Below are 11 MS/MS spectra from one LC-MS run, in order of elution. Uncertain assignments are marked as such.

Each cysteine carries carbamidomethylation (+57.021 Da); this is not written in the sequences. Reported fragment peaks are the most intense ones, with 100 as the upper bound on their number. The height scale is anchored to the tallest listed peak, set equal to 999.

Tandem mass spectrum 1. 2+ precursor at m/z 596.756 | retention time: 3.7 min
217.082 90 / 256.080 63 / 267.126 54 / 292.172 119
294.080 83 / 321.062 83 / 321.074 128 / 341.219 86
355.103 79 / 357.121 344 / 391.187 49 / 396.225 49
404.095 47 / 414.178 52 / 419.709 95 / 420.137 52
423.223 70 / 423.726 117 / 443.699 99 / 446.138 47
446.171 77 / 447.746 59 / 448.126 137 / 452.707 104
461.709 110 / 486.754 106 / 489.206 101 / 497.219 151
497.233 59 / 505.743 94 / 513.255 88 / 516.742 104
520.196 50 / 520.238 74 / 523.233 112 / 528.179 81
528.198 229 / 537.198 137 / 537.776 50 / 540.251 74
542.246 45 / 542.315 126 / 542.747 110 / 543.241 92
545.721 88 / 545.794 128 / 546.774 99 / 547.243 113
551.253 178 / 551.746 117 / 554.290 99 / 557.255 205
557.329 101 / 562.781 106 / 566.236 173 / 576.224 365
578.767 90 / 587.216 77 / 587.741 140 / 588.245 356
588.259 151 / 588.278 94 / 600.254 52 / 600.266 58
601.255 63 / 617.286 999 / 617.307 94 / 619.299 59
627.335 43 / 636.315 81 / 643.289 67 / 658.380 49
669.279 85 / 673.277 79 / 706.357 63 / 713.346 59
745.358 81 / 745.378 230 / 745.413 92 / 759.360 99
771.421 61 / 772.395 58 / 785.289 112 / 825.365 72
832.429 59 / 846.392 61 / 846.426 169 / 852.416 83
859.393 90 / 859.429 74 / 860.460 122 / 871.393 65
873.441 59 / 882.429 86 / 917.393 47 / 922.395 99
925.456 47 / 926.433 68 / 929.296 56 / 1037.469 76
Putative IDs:
- [Delta:H(2)C(2)]-CCTKPESER [highly likely, 90%]
Calculated monoisotopic mass: 1191.5012 Da
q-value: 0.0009
Protein match: Albumin (ALB, P02769)
Observed mass: 1191.497 Da
Ions assigned: y3 391.19, a3 420.14, b3 448.13, y4 520.24, b4 576.22, prec-H2O 2+ 587.74, prec-NH3 2+ 588.25, y5-NH3 600.27, y5 617.29, b5 673.28, y6 745.38, b6-NH3 785.29, y7 846.43

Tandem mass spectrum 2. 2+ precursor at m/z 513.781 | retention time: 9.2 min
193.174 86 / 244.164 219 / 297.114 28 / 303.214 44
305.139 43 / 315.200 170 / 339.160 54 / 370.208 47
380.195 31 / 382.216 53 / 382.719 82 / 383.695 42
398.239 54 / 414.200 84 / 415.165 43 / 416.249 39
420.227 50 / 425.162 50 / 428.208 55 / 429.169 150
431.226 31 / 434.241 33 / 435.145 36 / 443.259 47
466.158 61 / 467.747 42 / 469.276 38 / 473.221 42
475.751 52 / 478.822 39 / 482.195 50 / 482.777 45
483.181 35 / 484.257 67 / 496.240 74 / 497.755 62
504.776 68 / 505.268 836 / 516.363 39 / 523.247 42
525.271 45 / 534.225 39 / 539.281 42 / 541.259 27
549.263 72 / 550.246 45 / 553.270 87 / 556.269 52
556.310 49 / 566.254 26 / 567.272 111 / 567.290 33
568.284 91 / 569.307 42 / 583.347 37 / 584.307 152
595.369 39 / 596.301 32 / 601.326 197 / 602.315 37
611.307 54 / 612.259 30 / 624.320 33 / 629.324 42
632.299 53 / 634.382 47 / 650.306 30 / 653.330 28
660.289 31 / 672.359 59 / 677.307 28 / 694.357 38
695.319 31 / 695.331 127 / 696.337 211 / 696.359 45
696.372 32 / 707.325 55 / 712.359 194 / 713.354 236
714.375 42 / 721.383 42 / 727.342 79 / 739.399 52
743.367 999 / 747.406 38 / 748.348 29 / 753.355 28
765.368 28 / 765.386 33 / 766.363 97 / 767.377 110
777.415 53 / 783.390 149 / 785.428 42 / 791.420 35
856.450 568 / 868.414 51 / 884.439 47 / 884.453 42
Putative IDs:
- [Acetyl]-KLNDAQAPK [highly likely, 90%]
Chemical formula: C44H75N13O15
Calculated monoisotopic mass: 1025.5506 Da
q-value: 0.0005
Protein match: Immunoglobulin G-binding protein A (spa, P38507)
Observed mass: 1025.547 Da
Ions assigned: y2 244.16, y3 315.20, b7-NH3 2+ 383.70, b3 398.24, internal LNDA 414.20, internal NDAQ 429.17, y4 443.26, b4-NH3 496.24, prec-H2O 2+ 504.78, prec-NH3 2+ 505.27, a5 556.31, b5-NH3 567.27, b5 584.31, y6-H2O 611.31, y6 629.32, b6-H2O 694.36, b6-NH3 695.33, b6 712.36, y7 743.37, b7-H2O 765.39, b7-NH3 766.36, b7 783.39, y8 856.45

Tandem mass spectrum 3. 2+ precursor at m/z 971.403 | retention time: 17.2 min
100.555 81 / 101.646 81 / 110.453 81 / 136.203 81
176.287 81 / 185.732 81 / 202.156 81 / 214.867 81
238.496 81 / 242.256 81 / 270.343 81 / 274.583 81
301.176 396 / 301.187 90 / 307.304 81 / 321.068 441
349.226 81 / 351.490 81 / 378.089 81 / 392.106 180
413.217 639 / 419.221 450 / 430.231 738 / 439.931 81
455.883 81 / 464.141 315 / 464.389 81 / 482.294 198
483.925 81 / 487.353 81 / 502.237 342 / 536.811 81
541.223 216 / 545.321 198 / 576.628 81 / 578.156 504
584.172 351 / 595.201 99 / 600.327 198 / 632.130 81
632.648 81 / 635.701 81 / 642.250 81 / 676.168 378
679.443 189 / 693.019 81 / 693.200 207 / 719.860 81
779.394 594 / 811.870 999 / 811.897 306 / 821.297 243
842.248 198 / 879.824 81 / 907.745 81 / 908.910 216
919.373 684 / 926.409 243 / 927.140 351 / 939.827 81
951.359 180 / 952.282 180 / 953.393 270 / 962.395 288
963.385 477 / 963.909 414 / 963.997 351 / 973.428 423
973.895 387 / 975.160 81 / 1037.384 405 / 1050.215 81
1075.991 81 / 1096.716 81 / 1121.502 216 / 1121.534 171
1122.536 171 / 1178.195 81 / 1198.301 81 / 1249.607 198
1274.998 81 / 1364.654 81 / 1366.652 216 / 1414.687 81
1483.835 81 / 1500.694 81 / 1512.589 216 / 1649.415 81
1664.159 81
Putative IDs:
- CCAADDKE[Methyl]ACFAVEGPK [highly likely, 85%]
Chemical formula: C79H124N22O29S3
Calculated monoisotopic mass: 1940.8067 Da
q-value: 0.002
Protein match: Albumin (ALB, P02769)
Observed mass: 1940.791 Da
Ions assigned: y3 301.19, b2 321.07, b3 392.11, y4 430.23, y6 600.33, b6 693.20, b7 821.30, prec-H2O 2+ 962.40, y10 1121.53, y10 iso1 1122.54, y11 1249.61, y12 1364.65, b13 1512.59

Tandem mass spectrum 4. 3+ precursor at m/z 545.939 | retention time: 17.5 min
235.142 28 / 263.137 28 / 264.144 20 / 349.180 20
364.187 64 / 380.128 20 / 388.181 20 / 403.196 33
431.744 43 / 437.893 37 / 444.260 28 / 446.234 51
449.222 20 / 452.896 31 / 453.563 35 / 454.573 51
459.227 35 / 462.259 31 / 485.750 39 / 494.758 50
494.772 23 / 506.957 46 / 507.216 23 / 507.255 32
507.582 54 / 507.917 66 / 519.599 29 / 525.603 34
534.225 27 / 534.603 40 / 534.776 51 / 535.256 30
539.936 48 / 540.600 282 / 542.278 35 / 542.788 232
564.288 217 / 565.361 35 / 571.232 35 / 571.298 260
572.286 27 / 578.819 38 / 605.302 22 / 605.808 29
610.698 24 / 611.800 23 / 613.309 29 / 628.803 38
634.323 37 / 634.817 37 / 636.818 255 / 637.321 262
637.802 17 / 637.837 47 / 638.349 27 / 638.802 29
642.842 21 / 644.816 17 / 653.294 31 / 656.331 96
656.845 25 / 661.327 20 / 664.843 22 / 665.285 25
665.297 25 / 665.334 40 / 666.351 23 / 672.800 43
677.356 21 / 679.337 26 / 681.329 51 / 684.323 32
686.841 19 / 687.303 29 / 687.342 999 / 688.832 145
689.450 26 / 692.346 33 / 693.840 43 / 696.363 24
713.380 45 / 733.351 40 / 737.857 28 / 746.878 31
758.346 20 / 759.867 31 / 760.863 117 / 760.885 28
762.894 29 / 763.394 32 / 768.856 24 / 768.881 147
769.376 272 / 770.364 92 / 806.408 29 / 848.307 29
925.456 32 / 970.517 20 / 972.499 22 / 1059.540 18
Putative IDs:
- VYTMGPPREE[Methyl]LSSR [less likely, 30%]
- VYTMGPPRE[Methyl]ELSSR [less likely, 30%]
- VYTMGPPR[Methyl]EELSSR [less likely, 30%]
Too few site-determining ions to place the modification firmly.
Observed mass: 1634.795 Da
Ions assigned, taking the likeliest candidate: a2 235.14, b2 263.14, y3 349.18, b3 364.19, y4-H2O 444.26, y4 462.26, y8-NH3 2+ 485.75, b9-H2O 2+ 507.26, b5-H2O 534.23, prec-H2O 3+ 539.94, y9 2+ 542.79, y10 2+ 571.30, y11 2+ 636.82, y11 2+ iso1 637.32, b12-NH3 2+ 679.34, y12 2+ 687.34, y13-H2O 2+ 759.87, y13 2+ 768.88, y13 2+ iso1 769.38

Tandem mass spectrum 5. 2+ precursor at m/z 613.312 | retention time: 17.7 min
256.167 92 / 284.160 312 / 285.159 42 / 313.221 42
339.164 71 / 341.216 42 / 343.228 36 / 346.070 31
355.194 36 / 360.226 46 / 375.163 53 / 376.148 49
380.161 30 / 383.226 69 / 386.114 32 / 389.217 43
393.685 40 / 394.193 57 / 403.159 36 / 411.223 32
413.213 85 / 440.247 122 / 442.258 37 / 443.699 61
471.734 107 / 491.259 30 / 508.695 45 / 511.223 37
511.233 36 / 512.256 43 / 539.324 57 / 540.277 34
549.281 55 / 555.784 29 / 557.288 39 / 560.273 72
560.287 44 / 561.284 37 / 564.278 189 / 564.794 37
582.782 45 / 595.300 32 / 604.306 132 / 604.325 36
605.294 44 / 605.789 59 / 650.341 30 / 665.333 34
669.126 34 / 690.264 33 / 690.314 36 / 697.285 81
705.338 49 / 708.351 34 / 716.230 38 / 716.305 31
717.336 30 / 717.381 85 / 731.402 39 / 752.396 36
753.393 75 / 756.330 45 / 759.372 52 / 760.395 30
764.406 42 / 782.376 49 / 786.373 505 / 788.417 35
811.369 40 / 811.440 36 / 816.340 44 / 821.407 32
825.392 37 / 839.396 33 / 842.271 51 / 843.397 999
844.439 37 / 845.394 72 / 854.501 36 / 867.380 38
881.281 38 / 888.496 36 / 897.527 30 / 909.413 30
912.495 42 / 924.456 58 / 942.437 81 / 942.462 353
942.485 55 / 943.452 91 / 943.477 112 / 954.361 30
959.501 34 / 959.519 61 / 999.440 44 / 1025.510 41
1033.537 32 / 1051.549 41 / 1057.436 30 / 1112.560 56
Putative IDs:
- [Acetyl]-AGLVGPEFHEK [more likely than not, 75%]
Observed mass: 1224.609 Da
Ions assigned: a3 256.17, b3 284.16, b4 383.23, y6 2+ 393.69, y3 413.21, b5 440.25, y8 2+ 471.73, y4 560.29, prec-H2O 2+ 604.31, y6 786.37, y7-H2O 825.39, y7 843.40, y8-H2O 924.46, y8 942.46, y10 1112.56

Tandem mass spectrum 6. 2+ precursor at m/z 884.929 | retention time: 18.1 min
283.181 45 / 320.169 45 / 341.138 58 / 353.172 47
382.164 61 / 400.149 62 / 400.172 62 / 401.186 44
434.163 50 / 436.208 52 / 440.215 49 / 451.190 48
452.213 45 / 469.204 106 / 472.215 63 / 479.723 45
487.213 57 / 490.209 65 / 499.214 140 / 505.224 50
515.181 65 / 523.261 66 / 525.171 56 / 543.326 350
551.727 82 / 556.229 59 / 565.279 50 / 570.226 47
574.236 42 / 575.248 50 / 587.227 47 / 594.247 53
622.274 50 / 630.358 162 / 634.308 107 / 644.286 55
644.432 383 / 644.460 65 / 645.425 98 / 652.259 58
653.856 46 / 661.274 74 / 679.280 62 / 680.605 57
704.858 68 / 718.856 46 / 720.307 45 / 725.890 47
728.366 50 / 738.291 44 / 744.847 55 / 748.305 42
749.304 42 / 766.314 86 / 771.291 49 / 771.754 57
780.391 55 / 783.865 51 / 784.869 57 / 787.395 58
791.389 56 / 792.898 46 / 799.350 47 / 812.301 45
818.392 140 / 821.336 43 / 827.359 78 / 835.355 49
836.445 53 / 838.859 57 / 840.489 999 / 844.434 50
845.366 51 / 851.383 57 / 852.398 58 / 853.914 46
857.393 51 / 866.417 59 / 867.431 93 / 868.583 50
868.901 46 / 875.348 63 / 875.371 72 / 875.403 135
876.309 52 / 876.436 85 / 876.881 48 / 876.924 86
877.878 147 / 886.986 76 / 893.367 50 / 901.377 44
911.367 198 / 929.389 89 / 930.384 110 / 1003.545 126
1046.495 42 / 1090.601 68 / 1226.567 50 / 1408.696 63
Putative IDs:
- SSSVGSSSSYPISPAVSR[Methyl] [less likely, 35%]
Observed mass: 1767.843 Da
Ions assigned: b6-H2O 487.21, b6 505.22, y5 543.33, b7-H2O 574.24, y6 630.36, b8-H2O 661.27, b8 679.28, y14 2+ 704.86, b9-H2O 748.31, b9 766.31, y8 840.49, prec-NH3 2+ 876.44, b10-H2O 911.37, b10 929.39, y9 1003.55, y10 1090.60, b13 1226.57, y14 1408.70

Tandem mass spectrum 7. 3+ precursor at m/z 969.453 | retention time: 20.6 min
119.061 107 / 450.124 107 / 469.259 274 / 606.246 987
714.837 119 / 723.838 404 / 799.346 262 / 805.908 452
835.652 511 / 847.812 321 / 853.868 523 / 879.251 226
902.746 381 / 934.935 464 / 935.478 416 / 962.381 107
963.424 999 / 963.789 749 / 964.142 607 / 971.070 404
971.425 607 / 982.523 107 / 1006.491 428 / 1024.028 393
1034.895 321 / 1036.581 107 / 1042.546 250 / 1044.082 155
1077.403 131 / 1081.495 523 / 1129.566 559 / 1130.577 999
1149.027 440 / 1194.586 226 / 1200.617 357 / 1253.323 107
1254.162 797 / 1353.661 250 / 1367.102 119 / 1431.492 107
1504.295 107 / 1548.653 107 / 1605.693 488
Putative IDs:
- MAPTPIPTRS[Phospho]PSDSSTASTPVAEQIER [less likely, 30%]
- MAPT[Phospho]PIPTRSPSDSSTASTPVAEQIER [less likely, 5%]
- MAPTPIPTRSPS[Phospho]DSSTASTPVAEQIER [less likely, 5%]
- MAPTPIPTRSPSDS[Phospho]STASTPVAEQIER [less likely, 5%]
Too few site-determining ions to place the modification firmly.
Observed mass: 2905.337 Da
Ions assigned, taking the likeliest candidate: b16 2+ 853.87, prec-NH3 3+ 963.79, y18 2+ 971.43, y9 1042.55, b21 2+ 1081.50, y10 1129.57, y11 1200.62, b15 1605.69

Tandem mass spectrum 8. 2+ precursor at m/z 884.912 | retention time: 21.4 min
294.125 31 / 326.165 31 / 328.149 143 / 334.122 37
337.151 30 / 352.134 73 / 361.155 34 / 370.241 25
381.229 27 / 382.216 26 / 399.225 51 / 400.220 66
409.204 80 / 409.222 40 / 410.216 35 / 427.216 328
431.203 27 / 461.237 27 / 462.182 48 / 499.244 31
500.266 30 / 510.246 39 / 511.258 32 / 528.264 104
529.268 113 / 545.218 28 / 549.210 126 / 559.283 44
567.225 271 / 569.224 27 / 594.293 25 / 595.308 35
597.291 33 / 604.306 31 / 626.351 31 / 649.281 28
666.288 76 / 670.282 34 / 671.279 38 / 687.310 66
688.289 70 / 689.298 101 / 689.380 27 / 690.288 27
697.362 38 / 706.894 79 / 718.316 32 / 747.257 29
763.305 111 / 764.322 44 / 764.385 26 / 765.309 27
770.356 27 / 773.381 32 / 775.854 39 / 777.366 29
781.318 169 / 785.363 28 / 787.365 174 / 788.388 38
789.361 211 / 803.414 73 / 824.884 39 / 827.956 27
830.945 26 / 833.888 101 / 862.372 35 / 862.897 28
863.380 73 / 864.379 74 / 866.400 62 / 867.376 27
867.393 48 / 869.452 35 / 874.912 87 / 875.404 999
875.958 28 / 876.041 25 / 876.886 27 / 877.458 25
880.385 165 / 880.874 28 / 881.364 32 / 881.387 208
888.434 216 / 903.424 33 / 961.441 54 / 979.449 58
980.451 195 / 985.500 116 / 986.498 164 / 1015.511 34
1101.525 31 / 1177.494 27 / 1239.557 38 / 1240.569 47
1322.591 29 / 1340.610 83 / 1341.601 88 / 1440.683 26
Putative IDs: none found
Observed mass: 1767.809 Da

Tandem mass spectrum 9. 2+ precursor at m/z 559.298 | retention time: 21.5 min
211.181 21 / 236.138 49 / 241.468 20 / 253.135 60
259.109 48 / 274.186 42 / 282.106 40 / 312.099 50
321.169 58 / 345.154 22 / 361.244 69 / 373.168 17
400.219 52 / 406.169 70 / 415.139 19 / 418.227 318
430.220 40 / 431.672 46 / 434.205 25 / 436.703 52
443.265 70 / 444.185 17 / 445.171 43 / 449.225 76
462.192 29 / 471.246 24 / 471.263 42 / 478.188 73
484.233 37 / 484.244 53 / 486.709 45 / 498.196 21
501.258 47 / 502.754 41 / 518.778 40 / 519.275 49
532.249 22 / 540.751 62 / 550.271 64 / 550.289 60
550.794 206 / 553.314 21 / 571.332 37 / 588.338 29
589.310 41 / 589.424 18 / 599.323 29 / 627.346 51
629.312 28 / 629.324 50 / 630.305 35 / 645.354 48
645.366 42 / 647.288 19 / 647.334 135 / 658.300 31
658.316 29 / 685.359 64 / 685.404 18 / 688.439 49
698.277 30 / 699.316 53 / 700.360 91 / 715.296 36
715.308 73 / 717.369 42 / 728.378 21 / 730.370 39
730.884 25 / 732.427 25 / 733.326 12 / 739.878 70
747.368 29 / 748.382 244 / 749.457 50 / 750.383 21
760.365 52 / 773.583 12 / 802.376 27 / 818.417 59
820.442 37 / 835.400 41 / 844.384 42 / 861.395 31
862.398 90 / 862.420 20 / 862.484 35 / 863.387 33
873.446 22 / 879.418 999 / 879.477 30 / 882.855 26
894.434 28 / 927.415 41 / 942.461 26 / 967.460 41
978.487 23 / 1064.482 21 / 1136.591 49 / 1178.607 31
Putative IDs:
- [Delta:H(2)C(2)]-IVMTQTPSSK [highly likely, 90%]
Calculated monoisotopic mass: 1116.5849 Da
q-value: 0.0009
Observed mass: 1116.581 Da
Ions assigned: a2 211.18, internal TPSS 373.17, y4-H2O 400.22, y4 418.23, a4 443.27, b4 471.26, y5-H2O 501.26, y5 519.28, prec-H2O 2+ 550.29, b5 599.32, y6-H2O 629.32, y6-NH3 630.31, y6 647.33, b6 700.36, y7-H2O 730.37, y7 748.38, y8-NH3 862.40, y8 879.42, y9 978.49

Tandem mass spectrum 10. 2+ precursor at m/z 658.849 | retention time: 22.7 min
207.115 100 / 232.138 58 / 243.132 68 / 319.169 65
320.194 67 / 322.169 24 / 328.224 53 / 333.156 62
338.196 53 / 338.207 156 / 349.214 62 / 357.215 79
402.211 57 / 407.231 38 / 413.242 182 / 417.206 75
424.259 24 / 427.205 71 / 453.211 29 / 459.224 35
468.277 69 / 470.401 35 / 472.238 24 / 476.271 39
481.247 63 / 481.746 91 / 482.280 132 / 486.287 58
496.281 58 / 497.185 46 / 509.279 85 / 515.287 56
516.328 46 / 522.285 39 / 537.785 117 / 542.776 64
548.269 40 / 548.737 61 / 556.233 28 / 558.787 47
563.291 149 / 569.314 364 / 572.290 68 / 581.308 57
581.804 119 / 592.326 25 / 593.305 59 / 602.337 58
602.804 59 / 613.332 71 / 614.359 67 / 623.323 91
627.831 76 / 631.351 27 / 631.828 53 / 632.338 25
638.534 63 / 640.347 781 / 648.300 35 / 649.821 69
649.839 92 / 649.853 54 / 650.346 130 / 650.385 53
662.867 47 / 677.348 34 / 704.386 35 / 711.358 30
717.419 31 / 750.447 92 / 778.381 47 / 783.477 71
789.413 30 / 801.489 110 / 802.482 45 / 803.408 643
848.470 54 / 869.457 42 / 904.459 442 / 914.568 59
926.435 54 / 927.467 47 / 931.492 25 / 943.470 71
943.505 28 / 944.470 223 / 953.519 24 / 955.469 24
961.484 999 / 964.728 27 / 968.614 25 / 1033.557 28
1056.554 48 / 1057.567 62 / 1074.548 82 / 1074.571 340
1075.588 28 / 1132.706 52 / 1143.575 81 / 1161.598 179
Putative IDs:
- [Acetyl]-LSLGTYASLHGR [highly likely, 85%]
Chemical formula: C58H93N17O18
Calculated monoisotopic mass: 1315.6884 Da
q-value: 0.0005
Protein match: LIM domain and actin-binding protein 1 (LIMA1, Q9UHB6)
Observed mass: 1315.683 Da
Ions assigned: y2 232.14, b2 243.13, a3 328.22, b3-H2O 338.21, y7 2+ 402.21, b4 413.24, y9-H2O 2+ 472.24, y9 2+ 481.25, y4 482.28, b5-H2O 496.28, y10 2+ 537.79, y5 569.31, y11-H2O 2+ 572.29, y11 2+ 581.31, y6-NH3 623.32, y6 640.35, prec-H2O 2+ 649.85, prec-NH3 2+ 650.35, b6 677.35, y7 803.41, y8 904.46, y9-H2O 943.47, y9-NH3 944.47, y9 961.48, y10-H2O 1056.55, y10 1074.57, y11-H2O 1143.58, y11 1161.60

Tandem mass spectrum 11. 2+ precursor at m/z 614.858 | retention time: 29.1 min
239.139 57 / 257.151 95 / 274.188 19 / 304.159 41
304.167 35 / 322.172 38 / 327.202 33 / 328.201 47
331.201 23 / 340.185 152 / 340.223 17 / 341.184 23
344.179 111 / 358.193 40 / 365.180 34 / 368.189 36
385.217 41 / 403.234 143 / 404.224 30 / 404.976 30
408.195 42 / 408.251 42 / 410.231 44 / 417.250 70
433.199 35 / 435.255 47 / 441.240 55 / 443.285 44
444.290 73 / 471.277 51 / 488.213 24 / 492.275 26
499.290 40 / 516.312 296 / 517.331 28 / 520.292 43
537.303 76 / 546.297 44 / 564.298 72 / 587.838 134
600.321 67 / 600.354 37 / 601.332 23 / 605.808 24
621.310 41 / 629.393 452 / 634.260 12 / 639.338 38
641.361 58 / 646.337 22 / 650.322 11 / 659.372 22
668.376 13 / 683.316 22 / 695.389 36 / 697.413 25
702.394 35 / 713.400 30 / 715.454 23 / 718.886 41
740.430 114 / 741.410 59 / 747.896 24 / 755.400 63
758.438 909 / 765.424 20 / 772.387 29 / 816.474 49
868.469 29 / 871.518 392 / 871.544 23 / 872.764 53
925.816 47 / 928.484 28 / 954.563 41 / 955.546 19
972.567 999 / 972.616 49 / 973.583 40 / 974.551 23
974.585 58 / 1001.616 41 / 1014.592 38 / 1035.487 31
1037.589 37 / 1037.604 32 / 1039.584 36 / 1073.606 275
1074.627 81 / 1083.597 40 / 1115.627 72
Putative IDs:
- [Acetyl]-LTTLELLEVR [highly likely, 85%]
Chemical formula: C55H97N13O18
Calculated monoisotopic mass: 1227.7075 Da
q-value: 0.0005
Protein match: Spectrin beta chain, non-erythrocytic 1 (SPTBN1, Q01082)
Observed mass: 1227.701 Da
Ions assigned: b2-H2O 239.14, b2 257.15, y2 274.19, b3-H2O 340.19, internal TLE 344.18, b3 358.19, y3-H2O 385.22, y3 403.23, a4 443.29, b4 471.28, y4-NH3 499.29, y4 516.31, y9 2+ 537.30, b5 600.32, y5 629.39, b6-H2O 695.39, b6 713.40, y6-H2O 740.43, y6-NH3 741.41, y6 758.44, y7 871.52, y8-H2O 954.56, b8 955.55, y8 972.57, y9 1073.61

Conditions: The sample was sourced from Homo sapiens. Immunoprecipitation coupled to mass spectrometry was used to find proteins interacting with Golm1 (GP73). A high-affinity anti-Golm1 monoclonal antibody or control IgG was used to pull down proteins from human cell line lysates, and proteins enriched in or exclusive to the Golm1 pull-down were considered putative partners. Sample conditions: strain: HIEC-6; treatment: control IgG pull-down; extract: immunoprecipitation. Proteins were cut into peptides with trypsin. These spectra were measured on Bruker Daltonics timsTOF series.